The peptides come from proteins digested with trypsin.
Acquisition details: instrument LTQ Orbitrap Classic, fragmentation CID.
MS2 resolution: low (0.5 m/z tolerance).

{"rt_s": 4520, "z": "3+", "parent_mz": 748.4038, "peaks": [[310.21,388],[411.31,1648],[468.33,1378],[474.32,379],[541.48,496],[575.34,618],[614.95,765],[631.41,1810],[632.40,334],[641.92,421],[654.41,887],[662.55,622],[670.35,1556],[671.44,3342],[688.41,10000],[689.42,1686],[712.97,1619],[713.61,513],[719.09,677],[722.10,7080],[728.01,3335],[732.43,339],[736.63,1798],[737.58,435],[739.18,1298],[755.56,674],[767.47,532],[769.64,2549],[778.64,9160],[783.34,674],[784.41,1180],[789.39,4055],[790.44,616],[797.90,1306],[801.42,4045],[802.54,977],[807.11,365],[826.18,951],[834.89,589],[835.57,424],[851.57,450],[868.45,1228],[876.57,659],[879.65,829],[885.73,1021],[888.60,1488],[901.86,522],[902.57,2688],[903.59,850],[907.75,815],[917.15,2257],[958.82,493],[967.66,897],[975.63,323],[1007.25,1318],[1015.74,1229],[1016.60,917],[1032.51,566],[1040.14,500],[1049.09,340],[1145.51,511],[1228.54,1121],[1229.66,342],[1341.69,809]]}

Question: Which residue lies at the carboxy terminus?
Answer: Residue: lysine (K).

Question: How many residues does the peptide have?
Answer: A total of 21 residues.

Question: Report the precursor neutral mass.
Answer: 2242.190 Da, where the mass equals 3 times (m/z − 1.00728).

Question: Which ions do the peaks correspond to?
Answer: [(411.31, "y3 +TYK"), (468.33, "y4 +G"), (631.41, "y5 +Y"), (688.41, "y6 +G"), (789.39, "y7 +T"), (902.57, "y8 +I"), (1015.74, "y9 +I"), (722.10, "y14²⁺"), (834.89, "y16²⁺ +II"), (885.73, "y17²⁺ +T"), (474.32, "b4"), (575.34, "b5 +T"), (801.42, "b7 +II"), (614.95, "b12²⁺"), (1341.69, "b13 +I"), (671.44, "b13²⁺"), (728.01, "b14²⁺ +I"), (807.11, "b16²⁺ +TG"), (888.60, "b17²⁺ +Y"), (917.15, "b18²⁺ +G"), (967.66, "b19²⁺ +T"), (1049.09, "b20²⁺ +Y"), (670.35, "y6-H2O"), (712.97, "y14-H2O²⁺"), (826.18, "y16-H2O²⁺"), (876.57, "y17-H2O²⁺"), (1007.25, "y19-H2O²⁺"), (662.55, "b13-H2O²⁺"), (719.09, "b14-H2O²⁺"), (879.65, "b17-H2O²⁺"), (1040.14, "b20-H2O²⁺"), (769.64, "b15-H2O²⁺ or y15-H2O²⁺"), (778.64, "y15²⁺ or b15²⁺"), (632.40, "y5 13C"), (689.42, "y6 13C"), (790.44, "y7 13C"), (802.54, "b7 13C"), (903.59, "y8 13C"), (1016.60, "y9 13C")]

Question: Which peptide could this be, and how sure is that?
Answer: IVNFTIIPGSDAIITGYGTYK
Confidence: secure, 98%

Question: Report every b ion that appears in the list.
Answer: b4, b5, b7, b12, b13, b14, b16, b17, b18, b19 and b20.

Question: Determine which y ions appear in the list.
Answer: y3, y4, y5, y6, y7, y8, y9, y14, y16 and y17.

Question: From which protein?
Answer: DUF4488 domain-containing protein (K0H07_06110, A0AAW4Z4P7), residues 68 to 88; number of other genes with the same peptide: 1.

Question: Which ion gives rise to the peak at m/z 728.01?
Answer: m/z: 728.01 | Ion: b14²⁺ | Description: the first 14 residues (IVNFTIIPGSDAII), charge 2+